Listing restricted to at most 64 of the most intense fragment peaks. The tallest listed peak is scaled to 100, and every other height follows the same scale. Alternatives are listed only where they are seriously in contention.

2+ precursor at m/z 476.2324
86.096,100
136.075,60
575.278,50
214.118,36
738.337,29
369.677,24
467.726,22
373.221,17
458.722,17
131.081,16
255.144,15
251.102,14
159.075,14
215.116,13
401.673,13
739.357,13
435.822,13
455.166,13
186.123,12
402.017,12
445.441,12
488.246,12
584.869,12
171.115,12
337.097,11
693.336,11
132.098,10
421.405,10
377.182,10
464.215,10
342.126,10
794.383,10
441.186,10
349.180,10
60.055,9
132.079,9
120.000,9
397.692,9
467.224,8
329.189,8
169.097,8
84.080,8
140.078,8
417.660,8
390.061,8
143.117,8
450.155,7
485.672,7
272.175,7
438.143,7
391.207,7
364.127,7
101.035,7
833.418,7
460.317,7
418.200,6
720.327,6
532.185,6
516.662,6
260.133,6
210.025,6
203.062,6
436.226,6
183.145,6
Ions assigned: 86.096 imm L/I; 101.035 b1; 136.075 imm Y; 186.123 a2; 214.118 b2; 251.102 int(YS); 255.144 y2-17; 272.175 y2; 369.677 y6^2; 373.221 y3; 377.182 b3; 464.215 b4; 467.224 precursor-18^2; 467.726 precursor-17^2; 488.246 y4; 575.278 y5; 720.327 y6-18; 738.337 y6; 833.418 y7-18
Putative IDs:
* [Carbamyl]-GIYSDTPR - 0.85
* other - 0.15
Calculated mass: 950.4458 Da
Precursor mass error: +4.7 ppm
Share of listed intensity explained: 51%
Bonds covered: 6 of 7
Source protein: A-type ATP synthase subunit C (atpC, I3R1C9)
Position in protein: 111-118
Protein's organism: Haloferax mediterranei
Precursor neutral mass: 950.450 Da
Order not fixed by the main ion series: P7-R8

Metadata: The sample originates from Haloferax mediterranei ATCC 33500. Sample conditions: strain: R-4 (ATCC 33500); material: membrane fraction (detergent micelles); genotype: wild type; treatment: anaerobic with 50 mM nitrate (denitrifying); time: 6 days anaerobic incubation; medium: 20% salt water with 0.5% yeast extract; extract: Triton X-100 solubilised membrane proteins; method: reversed-phase peptide LC, positive ESI QTOF, Auto MS/MS. Digest: trypsin. Precursors were fragmented using CID.